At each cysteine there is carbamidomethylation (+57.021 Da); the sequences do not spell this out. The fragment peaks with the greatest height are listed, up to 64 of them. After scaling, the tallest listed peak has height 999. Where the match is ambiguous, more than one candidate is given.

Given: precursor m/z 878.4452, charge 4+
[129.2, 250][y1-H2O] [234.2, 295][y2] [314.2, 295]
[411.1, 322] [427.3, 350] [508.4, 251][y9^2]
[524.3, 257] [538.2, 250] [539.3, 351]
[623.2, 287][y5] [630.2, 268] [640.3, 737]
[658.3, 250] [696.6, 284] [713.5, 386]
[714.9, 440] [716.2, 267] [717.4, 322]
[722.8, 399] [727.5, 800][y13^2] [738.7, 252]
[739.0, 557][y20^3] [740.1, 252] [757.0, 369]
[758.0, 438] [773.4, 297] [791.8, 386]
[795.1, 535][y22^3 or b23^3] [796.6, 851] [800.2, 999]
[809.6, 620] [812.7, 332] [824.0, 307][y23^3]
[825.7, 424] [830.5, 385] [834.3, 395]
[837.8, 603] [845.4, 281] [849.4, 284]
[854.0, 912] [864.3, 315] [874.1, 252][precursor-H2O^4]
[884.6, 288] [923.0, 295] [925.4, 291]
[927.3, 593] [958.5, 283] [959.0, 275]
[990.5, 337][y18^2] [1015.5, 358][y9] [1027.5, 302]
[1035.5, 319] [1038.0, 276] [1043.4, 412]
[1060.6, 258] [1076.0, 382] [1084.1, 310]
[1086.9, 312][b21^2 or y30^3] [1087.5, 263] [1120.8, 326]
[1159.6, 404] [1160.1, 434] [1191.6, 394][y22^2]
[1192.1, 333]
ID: VPGETNTDDLSPAPHATTRPDIPLHALAM(+15.99)LESK 0.90
Share of listed intensity explained: 20% | Protein match: Aconitate hydratase B (Tery_0664, Q118H1) | Position in protein: 174-206 | Precursor neutral mass: 3509.752 Da | Order not shown by the fragments: V1-L10, P12-A13, P14-H15, A16-P20, D21-L24, H25-A28, M29-E31, S32-K33

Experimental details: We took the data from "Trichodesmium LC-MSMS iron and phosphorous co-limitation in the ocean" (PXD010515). organism=Trichodesmium erythraeum IMS101. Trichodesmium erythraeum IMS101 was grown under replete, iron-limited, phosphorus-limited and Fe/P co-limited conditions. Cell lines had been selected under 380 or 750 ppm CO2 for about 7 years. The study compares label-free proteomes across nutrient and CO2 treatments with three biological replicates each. Experimental condition: strain: IMS101. Digested with trypsin. Instrument of acquisition: Orbitrap Fusion. MS2 resolution: low (0.5 m/z tolerance).